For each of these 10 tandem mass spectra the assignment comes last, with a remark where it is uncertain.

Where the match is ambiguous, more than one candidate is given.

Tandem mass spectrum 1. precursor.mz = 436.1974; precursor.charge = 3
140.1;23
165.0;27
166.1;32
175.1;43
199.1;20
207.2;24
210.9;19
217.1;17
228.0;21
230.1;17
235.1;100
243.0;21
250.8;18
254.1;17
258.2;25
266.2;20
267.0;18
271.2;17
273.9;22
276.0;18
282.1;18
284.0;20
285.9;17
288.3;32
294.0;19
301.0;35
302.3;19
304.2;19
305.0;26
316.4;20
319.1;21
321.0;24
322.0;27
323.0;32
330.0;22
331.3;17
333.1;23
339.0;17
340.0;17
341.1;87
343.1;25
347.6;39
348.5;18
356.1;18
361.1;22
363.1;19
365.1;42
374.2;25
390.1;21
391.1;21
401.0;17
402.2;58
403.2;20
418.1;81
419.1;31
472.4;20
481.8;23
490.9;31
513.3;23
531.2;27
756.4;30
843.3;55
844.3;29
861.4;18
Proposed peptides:
1. IPHS[+79.9663]SSSENIR (confidence 25%)
2. IPHSSSS[+79.9663]ENIR (confidence 25%)
3. IPHSS[+79.9663]SSENIR (confidence 25%)
4. IPHSSS[+79.9663]SENIR (confidence 20%)
Fragment ions under the best match:
| m/z | ion |
|---|---|
| 175.1 | y1 |
| 258.2 | b4^2 |
| 271.2 | y2-17 |
| 288.3 | y2 |
| 402.2 | y3 |
| 403.2 | y3+i |
| 513.3 | y4-18 |
| 531.2 | y4 |
| 861.4 | y8-98 |

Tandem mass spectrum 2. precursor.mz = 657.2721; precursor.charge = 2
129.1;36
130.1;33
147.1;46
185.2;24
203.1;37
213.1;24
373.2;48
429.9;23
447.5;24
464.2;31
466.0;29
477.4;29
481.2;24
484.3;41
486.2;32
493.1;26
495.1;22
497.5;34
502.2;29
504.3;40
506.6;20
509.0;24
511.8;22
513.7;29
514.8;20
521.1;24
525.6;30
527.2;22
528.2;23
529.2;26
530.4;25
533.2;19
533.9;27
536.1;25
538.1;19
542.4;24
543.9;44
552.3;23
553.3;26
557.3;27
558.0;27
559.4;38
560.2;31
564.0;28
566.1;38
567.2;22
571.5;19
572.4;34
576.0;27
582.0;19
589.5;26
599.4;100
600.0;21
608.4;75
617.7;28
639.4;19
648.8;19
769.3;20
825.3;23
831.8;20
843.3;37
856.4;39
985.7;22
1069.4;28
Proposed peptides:
1. ETESGRNS[+79.9663]PEK (confidence 85%)
2. ETES[+79.9663]GRNSPEK (confidence 10%)
Fragment ions under the best match:
| m/z | ion |
|---|---|
| 129.1 | y1-18 |
| 147.1 | y1 |
| 203.1 | a2 |
| 213.1 | b2-18 |
| 373.2 | y3 |
| 486.2 | b5-18 |
| 504.3 | b5 |
| 542.4 | y9^2 |
| 543.9 | y10-98^2 |
| 608.4 | parent-98^2 |
| 843.3 | b8-98 |
| 856.4 | y8-98 |
| 985.7 | y9-98 |
| 1069.4 | b10-98 |

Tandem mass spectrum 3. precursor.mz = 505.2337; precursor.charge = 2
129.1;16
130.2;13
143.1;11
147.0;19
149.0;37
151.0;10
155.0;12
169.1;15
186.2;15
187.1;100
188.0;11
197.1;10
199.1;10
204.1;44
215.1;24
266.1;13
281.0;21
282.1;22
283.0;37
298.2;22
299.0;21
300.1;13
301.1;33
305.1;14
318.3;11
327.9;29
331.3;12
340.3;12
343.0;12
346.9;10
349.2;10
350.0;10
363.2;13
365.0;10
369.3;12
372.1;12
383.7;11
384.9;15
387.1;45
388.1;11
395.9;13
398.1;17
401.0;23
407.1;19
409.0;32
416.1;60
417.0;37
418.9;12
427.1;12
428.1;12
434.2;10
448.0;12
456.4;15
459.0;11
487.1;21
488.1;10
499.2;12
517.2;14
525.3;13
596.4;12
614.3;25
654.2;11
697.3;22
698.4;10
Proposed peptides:
1. TLT[+79.9663]PTPDGK (confidence 98%)
Fragment ions:
| m/z | ion |
|---|---|
| 147.0 | y1 |
| 187.1 | a2 |
| 197.1 | b2-18 |
| 204.1 | y2 |
| 215.1 | b2 |
| 298.2 | b3-98 |
| 301.1 | y3-18 |
| 398.1 | y4-18 or y7^2 |
| 416.1 | y4 |
| 456.4 | parent-98^2 |
| 499.2 | y5-18 |
| 517.2 | y5 |
| 614.3 | y6 |
| 697.3 | y7-98 |
| 698.4 | y7-98+i |

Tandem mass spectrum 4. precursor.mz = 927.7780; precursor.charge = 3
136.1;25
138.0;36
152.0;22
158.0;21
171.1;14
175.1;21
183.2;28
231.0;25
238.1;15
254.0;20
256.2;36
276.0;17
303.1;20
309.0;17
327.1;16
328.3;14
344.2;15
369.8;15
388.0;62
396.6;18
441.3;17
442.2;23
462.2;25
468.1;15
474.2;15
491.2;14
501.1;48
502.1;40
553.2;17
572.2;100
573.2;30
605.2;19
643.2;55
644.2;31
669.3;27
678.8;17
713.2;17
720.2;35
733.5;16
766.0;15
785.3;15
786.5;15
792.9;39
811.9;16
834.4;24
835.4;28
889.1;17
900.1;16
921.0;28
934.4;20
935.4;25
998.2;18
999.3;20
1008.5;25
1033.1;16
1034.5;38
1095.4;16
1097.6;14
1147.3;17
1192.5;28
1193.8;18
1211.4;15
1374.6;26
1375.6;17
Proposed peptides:
1. SSDPTQDLPGTPLLS[+79.9663]PSSSTSALSVTR (confidence 90%)
Fragment ions:
| m/z | ion |
|---|---|
| 158.0 | y1-17 |
| 175.1 | y1 |
| 276.0 | y2 |
| 462.2 | y4 |
| 713.2 | b7-18 |
| 733.5 | y7 |
| 786.5 | b15-18^2 |
| 834.4 | y8 |
| 921.0 | y18^2 |
| 998.2 | b10 |
| 1008.5 | y10 |
| 1034.5 | y21-98^2 |
| 1095.4 | y11 |
| 1192.5 | y12 |
| 1374.6 | y14-98 |
| 1375.6 | y14-98+i |

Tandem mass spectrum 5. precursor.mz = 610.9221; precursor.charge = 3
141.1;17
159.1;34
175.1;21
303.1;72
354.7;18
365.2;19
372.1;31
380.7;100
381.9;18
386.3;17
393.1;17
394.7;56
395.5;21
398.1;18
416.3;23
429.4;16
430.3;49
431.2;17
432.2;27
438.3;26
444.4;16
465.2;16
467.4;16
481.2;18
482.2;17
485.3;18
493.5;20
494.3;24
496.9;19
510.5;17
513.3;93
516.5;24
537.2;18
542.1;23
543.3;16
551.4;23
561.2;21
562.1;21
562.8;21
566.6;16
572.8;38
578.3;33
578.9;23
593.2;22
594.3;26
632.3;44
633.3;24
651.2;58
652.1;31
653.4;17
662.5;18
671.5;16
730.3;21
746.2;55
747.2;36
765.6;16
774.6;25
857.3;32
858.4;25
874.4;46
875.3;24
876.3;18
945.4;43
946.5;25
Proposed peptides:
1. SVSHGS[+79.9663]NHAQNAEEQR (confidence 65%)
2. S[+79.9663]VSHGSNHAQNAEEQR (confidence 15%)
3. SVS[+79.9663]HGSNHAQNAEEQR (confidence 15%)
Fragment ions under the best match:
| m/z | ion |
|---|---|
| 159.1 | a2 |
| 175.1 | y1 |
| 303.1 | y2 |
| 394.7 | b8-98^2 |
| 430.3 | b9-98^2 |
| 432.2 | y3 |
| 494.3 | b10-98^2 |
| 537.2 | b6-98 |
| 551.4 | b11-98^2 |
| 561.2 | y4 |
| 578.3 | parent-98^3 |
| 632.3 | y5 |
| 633.3 | y5+i |
| 651.2 | b13-98^2 or b7-98 |
| 730.3 | y13-98^2 |
| 746.2 | y6 |
| 874.4 | y7 |
| 875.3 | y7+i |
| 945.4 | y8 |
| 946.5 | y8+i |

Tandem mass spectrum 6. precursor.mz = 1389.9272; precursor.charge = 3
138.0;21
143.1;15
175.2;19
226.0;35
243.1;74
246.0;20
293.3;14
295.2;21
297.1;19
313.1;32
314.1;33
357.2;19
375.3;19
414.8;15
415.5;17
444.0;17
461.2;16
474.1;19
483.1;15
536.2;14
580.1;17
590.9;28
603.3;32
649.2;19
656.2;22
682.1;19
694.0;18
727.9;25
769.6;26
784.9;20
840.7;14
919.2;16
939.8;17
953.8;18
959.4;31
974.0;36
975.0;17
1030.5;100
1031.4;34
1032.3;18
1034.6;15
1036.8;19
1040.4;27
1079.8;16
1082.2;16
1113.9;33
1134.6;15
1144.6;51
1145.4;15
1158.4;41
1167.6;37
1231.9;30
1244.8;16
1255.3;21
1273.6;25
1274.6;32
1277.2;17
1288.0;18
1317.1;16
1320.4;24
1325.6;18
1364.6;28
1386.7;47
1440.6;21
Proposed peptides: no peptide assigned

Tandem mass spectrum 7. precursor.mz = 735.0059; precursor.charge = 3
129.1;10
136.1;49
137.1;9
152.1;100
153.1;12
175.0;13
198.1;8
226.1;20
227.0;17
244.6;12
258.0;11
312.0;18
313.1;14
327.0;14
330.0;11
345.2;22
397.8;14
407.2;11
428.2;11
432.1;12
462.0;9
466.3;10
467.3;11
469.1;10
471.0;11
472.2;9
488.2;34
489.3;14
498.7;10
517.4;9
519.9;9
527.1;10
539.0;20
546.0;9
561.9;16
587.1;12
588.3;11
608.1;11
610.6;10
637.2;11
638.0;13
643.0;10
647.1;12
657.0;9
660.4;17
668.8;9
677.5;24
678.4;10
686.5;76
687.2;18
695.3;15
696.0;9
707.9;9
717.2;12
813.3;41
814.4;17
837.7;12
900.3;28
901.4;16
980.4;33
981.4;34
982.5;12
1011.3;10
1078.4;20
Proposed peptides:
1. SSTRPPS[+79.9663]VADPQSPEVPTDR (confidence 70%)
2. S[+79.9663]STRPPSVADPQSPEVPTDR (confidence 15%)
3. SS[+79.9663]TRPPSVADPQSPEVPTDR (confidence 5%)
4. SST[+79.9663]RPPSVADPQSPEVPTDR (confidence 5%)
Fragment ions under the best match:
| m/z | ion |
|---|---|
| 175.0 | y1 or b2 |
| 244.6 | y4^2 |
| 258.0 | b3-18 |
| 397.8 | b8-98^2 |
| 407.2 | y7^2 |
| 432.1 | b4 |
| 488.2 | y4 |
| 489.3 | y4+i |
| 587.1 | y5 |
| 695.3 | b7-98 or b14-98^2 |
| 813.3 | y7 |
| 814.4 | y7+i |
| 837.7 | y15^2 or y16-98^2 |
| 900.3 | y8 |
| 901.4 | y8+i |
| 980.4 | b10-98 |
| 1078.4 | b10 |

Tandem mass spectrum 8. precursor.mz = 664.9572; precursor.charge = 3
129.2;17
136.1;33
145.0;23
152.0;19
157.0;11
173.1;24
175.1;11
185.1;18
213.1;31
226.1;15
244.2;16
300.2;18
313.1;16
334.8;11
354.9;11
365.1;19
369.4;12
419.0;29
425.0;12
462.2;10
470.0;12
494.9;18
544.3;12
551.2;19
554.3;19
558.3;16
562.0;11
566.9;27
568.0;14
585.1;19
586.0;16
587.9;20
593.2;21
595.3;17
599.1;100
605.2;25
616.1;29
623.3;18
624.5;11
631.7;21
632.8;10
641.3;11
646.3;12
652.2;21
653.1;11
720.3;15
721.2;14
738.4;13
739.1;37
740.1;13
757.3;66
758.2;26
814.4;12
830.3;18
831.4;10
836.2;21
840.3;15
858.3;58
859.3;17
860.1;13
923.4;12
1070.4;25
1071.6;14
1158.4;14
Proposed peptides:
1. TASRPEDTPDSPSGPSS[+79.9663]PK (confidence 95%)
Fragment ions:
| m/z | ion |
|---|---|
| 145.0 | a2 |
| 173.1 | b2 |
| 226.1 | y2-18 |
| 244.2 | y2 |
| 313.1 | y3-98 |
| 462.2 | y9^2 |
| 595.3 | y5 |
| 641.3 | y7-98 |
| 652.2 | y6 |
| 653.1 | y6+i |
| 738.4 | y8-98 |
| 739.1 | y7 |
| 740.1 | y7+i |
| 757.3 | b7 |
| 758.2 | b7+i |
| 830.3 | a8 |
| 836.2 | y8 |
| 840.3 | b8-18 |
| 858.3 | b8 |
| 859.3 | b8+i |
| 923.4 | y9 |
| 1070.4 | b10 |
| 1071.6 | b10+i |

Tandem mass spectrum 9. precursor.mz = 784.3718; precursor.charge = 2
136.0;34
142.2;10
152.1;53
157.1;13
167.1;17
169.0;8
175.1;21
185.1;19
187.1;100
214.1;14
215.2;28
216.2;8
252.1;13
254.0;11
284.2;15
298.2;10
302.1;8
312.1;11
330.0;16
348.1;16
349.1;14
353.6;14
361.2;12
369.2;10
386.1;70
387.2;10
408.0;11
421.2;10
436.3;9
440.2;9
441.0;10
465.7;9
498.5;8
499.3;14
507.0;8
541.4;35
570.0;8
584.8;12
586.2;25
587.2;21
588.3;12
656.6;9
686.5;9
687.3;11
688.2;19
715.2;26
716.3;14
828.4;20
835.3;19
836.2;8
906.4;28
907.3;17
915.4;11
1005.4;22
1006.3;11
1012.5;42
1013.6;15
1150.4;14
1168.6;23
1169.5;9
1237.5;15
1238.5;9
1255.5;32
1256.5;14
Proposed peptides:
1. TISSS[+79.9663]PSIESLPGGR (confidence 95%)
2. TISS[+79.9663]SPSIESLPGGR (confidence 5%)
Fragment ions under the best match:
| m/z | ion |
|---|---|
| 157.1 | y1-18 |
| 175.1 | y1 |
| 187.1 | a2 |
| 214.1 | y2-18 |
| 215.2 | b2 |
| 284.2 | b3-18 |
| 302.1 | b3 |
| 361.2 | a4 |
| 386.1 | y4 |
| 387.2 | y4+i |
| 499.3 | y5 |
| 541.4 | y11-98^2 |
| 584.8 | y12-98^2 |
| 586.2 | y6 |
| 715.2 | y7 |
| 716.3 | y7+i |
| 828.4 | y8 |
| 835.3 | b8-18 |
| 836.2 | b8-18+i |
| 915.4 | y9 |
| 1012.5 | y10 |
| 1013.6 | y10+i |
| 1168.6 | y12-98 |
| 1169.5 | y12-98+i |
| 1255.5 | y13-98 |
| 1256.5 | y13-98+i |

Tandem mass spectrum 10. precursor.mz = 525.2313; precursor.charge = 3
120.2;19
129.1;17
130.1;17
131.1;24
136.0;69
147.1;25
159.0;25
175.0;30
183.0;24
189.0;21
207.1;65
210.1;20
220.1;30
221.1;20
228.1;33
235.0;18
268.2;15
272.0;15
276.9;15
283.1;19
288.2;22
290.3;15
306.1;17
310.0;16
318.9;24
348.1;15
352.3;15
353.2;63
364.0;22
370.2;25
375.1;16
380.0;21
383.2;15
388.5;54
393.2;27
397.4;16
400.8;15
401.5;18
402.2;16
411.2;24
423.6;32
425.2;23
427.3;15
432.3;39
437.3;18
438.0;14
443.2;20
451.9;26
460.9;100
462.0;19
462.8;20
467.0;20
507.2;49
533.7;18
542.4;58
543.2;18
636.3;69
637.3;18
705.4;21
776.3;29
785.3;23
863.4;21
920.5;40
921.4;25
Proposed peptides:
1. ASSFYGSAS[+79.9663]PNHLR (confidence 99%)
Fragment ions:
| m/z | ion |
|---|---|
| 120.2 | F immonium |
| 131.1 | a2 |
| 136.0 | Y immonium |
| 159.0 | b2 |
| 175.0 | y1 |
| 228.1 | b3-18 |
| 288.2 | y2 |
| 318.9 | y5^2 |
| 353.2 | y6-98^2 |
| 375.1 | b4-18 |
| 393.2 | b4 |
| 425.2 | y3 |
| 432.3 | y8-98^2 |
| 460.9 | y9-98^2 or b9-18^2 |
| 542.4 | y10-98^2 |
| 636.3 | y5 |
| 637.3 | y5+i |
| 705.4 | y6-98 |
| 776.3 | y7-98 |
| 785.3 | y6-18 |
| 863.4 | y8-98 |

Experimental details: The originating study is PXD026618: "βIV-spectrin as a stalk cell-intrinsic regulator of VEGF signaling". Organism of origin: Mus musculus. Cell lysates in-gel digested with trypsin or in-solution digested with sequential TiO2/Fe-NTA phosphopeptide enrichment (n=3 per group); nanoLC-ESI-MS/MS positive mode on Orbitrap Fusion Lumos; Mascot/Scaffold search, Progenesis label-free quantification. Spectra were acquired on Orbitrap Fusion Lumos. The fragment scans are low resolution (about ±0.5 m/z).